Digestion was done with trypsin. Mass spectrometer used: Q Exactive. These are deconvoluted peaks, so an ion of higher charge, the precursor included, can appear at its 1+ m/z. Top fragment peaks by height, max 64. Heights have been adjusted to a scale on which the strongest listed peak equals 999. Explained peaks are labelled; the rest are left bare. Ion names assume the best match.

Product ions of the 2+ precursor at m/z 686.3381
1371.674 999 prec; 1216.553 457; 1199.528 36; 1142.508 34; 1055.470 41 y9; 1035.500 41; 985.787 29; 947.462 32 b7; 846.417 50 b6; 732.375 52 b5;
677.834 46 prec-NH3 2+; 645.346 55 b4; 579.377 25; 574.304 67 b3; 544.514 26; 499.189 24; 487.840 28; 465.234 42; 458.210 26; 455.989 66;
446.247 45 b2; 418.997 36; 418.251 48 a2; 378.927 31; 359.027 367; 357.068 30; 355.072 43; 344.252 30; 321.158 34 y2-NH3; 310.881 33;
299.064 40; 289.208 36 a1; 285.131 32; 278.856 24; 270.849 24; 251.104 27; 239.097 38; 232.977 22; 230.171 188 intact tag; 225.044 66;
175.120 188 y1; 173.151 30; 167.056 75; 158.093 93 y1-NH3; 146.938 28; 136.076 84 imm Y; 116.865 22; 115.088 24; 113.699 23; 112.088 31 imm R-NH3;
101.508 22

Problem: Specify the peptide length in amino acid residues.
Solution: Number of residues: 10.

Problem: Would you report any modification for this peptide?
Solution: Yes. Modification entry: a TMT 6/10/11-plex tag on the N-terminus.

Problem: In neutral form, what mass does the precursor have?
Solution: 1370.662 Da, obtained as 2 × (m/z − 1.00728).

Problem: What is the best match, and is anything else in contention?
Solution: (+229.16)-SEQASNTSYR [confident, 99%]

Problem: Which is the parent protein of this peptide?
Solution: Response regulator (H16_A0154, Q0KFB5), residues 2 to 11.

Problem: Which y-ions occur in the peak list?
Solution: y1 and y9.

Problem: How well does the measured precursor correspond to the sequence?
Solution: The calculated value is m/z 686.3387, and the resulting error is -0.9 ppm.

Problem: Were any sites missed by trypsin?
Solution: Missed sites: 0.